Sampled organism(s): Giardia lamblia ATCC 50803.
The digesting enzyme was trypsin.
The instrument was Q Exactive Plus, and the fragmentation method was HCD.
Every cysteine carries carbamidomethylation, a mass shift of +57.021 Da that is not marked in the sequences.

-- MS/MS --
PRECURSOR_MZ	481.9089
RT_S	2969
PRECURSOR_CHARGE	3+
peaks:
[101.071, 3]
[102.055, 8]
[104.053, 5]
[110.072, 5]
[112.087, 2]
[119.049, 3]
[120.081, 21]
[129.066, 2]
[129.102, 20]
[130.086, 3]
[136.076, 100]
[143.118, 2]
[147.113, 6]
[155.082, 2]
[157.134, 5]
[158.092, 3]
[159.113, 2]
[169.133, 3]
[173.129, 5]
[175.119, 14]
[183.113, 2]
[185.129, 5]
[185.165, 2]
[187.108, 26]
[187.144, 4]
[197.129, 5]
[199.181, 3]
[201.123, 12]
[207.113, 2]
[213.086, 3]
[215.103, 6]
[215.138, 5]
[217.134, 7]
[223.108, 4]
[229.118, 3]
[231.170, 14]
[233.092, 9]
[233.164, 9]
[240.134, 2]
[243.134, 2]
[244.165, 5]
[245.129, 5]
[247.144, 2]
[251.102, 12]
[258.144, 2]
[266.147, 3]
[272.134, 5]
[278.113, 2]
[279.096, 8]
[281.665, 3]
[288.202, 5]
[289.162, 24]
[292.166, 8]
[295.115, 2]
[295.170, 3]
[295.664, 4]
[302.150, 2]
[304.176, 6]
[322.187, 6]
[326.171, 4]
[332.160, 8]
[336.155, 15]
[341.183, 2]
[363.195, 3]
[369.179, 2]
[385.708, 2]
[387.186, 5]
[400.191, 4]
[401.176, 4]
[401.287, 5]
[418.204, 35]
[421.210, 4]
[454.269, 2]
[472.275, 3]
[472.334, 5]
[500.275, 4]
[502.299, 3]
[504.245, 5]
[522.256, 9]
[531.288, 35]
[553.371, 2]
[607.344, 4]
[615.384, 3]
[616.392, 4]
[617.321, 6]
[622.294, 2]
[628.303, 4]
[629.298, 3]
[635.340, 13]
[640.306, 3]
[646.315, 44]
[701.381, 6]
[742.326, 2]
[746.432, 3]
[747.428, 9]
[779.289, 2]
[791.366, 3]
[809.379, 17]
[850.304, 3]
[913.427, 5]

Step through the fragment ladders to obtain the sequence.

Precursor (3+) at m/z 481.9089: neutral mass 1442.705 Da.

y fragments, read from the C-terminus, starting with one water and one proton (19.018):
y1 175.119: +156.101 = R
y2 289.162: +114.043 = N
y3 418.204: +129.042 = E
y4 531.288: +113.084 = L/I
y5 646.315: +115.027 = D
y6 809.379: +163.064 = Y
The last y ion falls 634.33 short of MH+, which corresponds to a stretch of undetermined residues

b series read N-terminus first; origin at a proton (1.007):
b2 292.166: +291.159 = a gap that could be K + Y
b3 421.210: +129.044 = E
b4 522.256: +101.046 = T
b5 635.340: +113.084 = L/I
b7 913.427: +278.087 = a gap that could be D + Y, or M + M(+15.99)

That gives (291.159 Da)ETLYDLENR; these steps do not settle the rest. I and L are not distinguished.

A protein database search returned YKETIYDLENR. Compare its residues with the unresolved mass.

Gap 291.159 -> YK (291.158)
Total: 1442.704 Da calculated, 1442.705 Da from the precursor.

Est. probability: 0.98
Annotation: 102.06: Imm-E, 112.09: Imm-R-17, 136.08: Imm-Y, 158.09: y1-17, 175.12: y1, 187.14: TI-28 internal, 197.13: TI-18 internal, 201.12: DL-28 internal, 215.14: TI internal, 229.12: DL internal, 240.13: KE-18 internal, 243.13: LE internal, 251.10: YD-28 internal, 258.14: KE internal, 266.15: y4(2+), 272.13: y2-17, 279.10: YD internal, 289.16: y2, 292.17: b2, 400.19: y3-18, 401.18: y3-17, 418.20: y3, 421.21: b3, 472.28: KETI internal, 504.25: b4-18, 522.26: b4, 531.29: y4, 607.34: a5, 628.30: y5-18, 635.34: b5, 646.32: y5, 791.37: y6-18, 809.38: y6, 913.43: b7